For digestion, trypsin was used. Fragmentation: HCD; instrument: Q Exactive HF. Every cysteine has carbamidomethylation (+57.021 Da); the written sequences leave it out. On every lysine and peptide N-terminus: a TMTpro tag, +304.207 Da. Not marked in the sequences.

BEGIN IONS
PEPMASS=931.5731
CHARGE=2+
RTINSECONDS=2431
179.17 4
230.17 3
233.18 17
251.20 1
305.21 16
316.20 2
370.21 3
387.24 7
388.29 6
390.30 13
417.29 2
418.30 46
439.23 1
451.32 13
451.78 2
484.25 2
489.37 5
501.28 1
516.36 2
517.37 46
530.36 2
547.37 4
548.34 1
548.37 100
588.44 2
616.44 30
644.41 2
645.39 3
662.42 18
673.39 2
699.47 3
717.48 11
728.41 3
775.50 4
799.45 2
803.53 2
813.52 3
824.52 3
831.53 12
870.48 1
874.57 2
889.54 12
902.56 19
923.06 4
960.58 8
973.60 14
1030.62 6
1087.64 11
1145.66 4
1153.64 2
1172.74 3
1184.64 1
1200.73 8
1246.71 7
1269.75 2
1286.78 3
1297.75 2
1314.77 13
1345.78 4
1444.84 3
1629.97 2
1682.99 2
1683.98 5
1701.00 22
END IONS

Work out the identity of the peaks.
451.32 [y1 +K], 548.37 [y2 +P], 662.42 [y3 +N], 775.50 [y4 +L], 889.54 [y6 +GG], 960.58 [y7 +A], 1145.66 [y9 +NA], 1246.71 [y10 +T], 1345.78 [y11 +V], 673.39 [y11²⁺], 1444.84 [y12 +V], 418.30 [b1 +L], 517.37 [b2 +V], 616.44 [b3 +V], 717.48 [b4 +T], 831.53 [b5 +N], 902.56 [b6 +A], 973.60 [b7 +A], 1030.62 [b8 +G], 1087.64 [b9 +G], 1200.73 [b10 +L], 1314.77 [b11 +N], 530.36 [y2-H2O], 644.41 [y3-H2O], 645.39 [y3-NH3], 699.47 [b4-H2O], 813.52 [b5-H2O], 1297.75 [b11-NH3], 390.30 [a1], 489.37 [a2], 588.44 [a3], 803.53 [a5], 874.57 [a6], 1172.74 [a10], 1286.78 [a11], 923.06 [prec-NH3²⁺], 305.21 [tag ion]

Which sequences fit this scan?
LVVTNAAGGLNPK - 0.99

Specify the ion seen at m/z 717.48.
m/z 717.48 is identified as b4, representing the first 4 residues (LVVT), charge 1+.